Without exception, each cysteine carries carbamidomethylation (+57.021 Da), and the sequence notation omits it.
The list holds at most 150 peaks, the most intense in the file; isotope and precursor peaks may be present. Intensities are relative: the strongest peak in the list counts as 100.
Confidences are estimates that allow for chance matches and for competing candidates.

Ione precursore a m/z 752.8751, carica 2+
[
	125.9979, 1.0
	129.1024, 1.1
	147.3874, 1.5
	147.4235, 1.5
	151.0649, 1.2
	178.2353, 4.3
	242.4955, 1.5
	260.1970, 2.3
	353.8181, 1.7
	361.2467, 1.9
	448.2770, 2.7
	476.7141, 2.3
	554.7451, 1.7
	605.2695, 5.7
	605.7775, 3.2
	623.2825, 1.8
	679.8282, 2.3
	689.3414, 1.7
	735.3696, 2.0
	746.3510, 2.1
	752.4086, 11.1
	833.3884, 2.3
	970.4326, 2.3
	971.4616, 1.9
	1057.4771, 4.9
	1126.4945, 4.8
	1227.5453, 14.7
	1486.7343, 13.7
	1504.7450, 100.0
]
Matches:
1. RDLTMESHSSTLK | 99%
Formula: C61H105N19O23S
Monoisotopic mass: 1503.7351 Da
Error: +0.3 ppm
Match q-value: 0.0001
From protein: FAS-associated factor 1 isoform X1 (LOC113502954, A0A7E5WIJ1)
Residues: 619-631
Taxon: Trichoplusia ni
Neutral mass: 1503.736 Da
Order not shown by the fragments: R1-E6
Annotation:
129.10,y1-H2O
260.20,y2
361.25,y3
448.28,y4
476.71,b8-H2O++
623.28,b11++
679.83,b12++
746.35,b6
833.39,b7
970.43,b8
1057.48,b9
1126.49,b10-H2O
1227.55,b11-H2O
1504.75,prec

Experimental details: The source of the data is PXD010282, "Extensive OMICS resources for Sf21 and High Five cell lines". Species listed for the study: Spodoptera frugiperda and Trichoplusia ni. Experimental condition: strain: High Five; material: cells; extract: tryptic peptides, high pH reversed-phase prefractionated; method: MaxQuant Andromeda peak list, HCD FTMS. Proteins were subjected to digestion with trypsin. Processing: isotope clusters collapsed and converted to charge 1; other peaks left as measured.